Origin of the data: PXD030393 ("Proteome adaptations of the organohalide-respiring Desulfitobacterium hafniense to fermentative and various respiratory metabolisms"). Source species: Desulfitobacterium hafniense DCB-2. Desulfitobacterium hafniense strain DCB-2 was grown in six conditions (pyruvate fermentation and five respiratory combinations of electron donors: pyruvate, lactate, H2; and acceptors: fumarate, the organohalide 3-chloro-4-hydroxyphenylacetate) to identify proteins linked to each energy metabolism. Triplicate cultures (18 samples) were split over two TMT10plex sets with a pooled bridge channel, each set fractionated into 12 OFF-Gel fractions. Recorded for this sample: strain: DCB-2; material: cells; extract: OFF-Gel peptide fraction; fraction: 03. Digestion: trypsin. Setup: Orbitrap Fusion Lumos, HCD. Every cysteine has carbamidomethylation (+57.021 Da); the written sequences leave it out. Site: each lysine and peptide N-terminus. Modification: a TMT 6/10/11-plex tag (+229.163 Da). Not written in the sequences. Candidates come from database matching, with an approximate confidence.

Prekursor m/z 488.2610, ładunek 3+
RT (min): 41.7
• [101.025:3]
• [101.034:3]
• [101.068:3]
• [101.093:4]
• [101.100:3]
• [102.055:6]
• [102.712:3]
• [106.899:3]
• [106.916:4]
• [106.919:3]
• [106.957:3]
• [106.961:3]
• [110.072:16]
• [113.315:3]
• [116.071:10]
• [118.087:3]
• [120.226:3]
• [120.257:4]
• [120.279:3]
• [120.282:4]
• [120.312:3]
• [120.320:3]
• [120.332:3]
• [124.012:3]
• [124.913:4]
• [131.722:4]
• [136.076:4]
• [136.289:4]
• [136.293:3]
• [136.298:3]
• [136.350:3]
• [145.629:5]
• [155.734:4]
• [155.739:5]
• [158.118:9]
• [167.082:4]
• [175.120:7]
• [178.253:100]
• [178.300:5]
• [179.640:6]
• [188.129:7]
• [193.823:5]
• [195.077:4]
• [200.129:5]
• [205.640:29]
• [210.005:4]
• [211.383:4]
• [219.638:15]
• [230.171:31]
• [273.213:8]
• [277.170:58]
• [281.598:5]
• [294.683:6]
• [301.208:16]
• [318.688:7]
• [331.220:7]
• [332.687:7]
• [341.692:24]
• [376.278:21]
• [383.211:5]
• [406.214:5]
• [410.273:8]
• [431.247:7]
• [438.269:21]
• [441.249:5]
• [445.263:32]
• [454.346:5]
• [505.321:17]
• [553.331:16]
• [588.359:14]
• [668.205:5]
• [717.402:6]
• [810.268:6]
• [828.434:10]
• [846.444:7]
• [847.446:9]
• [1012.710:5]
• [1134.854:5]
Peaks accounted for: nothing assigned
Peptide call: unknown
Observed mass: 1461.761 Da